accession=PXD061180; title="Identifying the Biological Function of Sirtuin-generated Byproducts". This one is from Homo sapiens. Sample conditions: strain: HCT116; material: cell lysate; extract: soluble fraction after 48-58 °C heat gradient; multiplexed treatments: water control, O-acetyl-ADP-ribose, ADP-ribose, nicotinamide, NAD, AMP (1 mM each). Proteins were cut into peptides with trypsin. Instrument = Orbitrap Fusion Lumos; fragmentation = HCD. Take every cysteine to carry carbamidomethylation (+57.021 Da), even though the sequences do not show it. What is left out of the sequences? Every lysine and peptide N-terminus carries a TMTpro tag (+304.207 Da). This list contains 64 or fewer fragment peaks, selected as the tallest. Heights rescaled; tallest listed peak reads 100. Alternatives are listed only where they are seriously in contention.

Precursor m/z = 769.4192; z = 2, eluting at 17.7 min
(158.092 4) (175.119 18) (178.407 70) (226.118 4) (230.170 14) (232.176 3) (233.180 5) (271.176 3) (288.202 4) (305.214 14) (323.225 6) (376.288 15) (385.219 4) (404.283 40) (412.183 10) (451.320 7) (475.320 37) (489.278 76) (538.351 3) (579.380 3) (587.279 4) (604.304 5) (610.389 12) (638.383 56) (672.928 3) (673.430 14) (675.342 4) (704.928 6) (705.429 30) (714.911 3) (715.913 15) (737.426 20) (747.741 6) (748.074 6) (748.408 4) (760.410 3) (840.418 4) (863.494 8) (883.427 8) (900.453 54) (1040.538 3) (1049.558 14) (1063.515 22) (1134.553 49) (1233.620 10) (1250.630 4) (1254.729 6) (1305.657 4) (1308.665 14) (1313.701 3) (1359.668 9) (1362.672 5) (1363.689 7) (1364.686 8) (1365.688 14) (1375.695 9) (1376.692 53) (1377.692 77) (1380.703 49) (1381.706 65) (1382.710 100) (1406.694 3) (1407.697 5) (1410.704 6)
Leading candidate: VAYPQADSNLR 99%
Calculated mass: 1536.8221 Da | Error: +1.1 ppm | Bond coverage: 8 of 10 | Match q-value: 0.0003 | Protein: Nuclear pore complex protein Nup133 (NUP133, Q8WUM0) | Organism: Homo sapiens
What each peak is:
175.119 y1
288.202 y2
489.278 y4
604.304 y5
675.342 y6
900.453 y8
1063.515 y9
1134.553 y10
404.283 b1
475.320 b2
638.383 b3
863.494 b5
1049.558 b7
1250.630 b9
158.092 y1-NH3
271.176 y2-NH3
385.219 y3-NH3
587.279 y5-NH3
883.427 y8-NH3
376.288 a1
610.389 a3
760.410 precursor-H2O²⁺
412.183 internal-PQAD
305.214 intact tag